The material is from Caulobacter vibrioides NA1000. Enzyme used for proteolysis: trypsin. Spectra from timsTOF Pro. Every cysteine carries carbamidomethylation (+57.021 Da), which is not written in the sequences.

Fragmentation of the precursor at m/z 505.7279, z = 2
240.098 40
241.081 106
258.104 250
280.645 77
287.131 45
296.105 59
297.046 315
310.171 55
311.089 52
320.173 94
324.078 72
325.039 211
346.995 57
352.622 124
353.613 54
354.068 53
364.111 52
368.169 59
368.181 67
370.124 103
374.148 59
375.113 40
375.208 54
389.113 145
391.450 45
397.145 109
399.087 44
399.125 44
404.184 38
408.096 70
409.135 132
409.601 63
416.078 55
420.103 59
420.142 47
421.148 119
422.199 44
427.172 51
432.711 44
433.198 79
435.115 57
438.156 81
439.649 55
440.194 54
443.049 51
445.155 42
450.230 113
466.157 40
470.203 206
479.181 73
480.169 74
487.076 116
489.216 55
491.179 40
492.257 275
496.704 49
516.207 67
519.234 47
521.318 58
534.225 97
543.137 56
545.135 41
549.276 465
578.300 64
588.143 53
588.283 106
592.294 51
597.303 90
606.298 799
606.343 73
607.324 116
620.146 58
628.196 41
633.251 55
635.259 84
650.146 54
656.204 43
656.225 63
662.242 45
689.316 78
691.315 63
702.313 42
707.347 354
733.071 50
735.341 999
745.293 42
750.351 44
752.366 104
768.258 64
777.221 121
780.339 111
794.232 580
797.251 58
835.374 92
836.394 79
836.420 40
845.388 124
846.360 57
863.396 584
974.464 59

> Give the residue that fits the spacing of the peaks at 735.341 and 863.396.
The gap is 128.055, which matches glutamine (Q), residue mass 128.059.

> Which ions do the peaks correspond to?
735.341 b(7), 606.298 b(6), 863.396 b(8), 549.276 b(5), 707.347 a(7), 492.257 b(4), 258.104 y(2)-H2O, 845.388 b(8)-H2O, 588.283 b(6)-H2O, 320.173 b(2), 578.300 a(6), 368.169 b(7)^2, 846.360 b(8)-NH3, 445.155 y(4)-NH3

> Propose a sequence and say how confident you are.
1. RYTAGGEQE | highly likely, 95%

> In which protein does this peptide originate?
TonB-dependent receptor (CCNA_03023, A0A0H3CAJ6), residues 563 to 571.

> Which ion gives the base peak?
Ion: b(7). m/z: 735.341. Corresponds to the first 7 residues (RYTAGGE), charge 1+.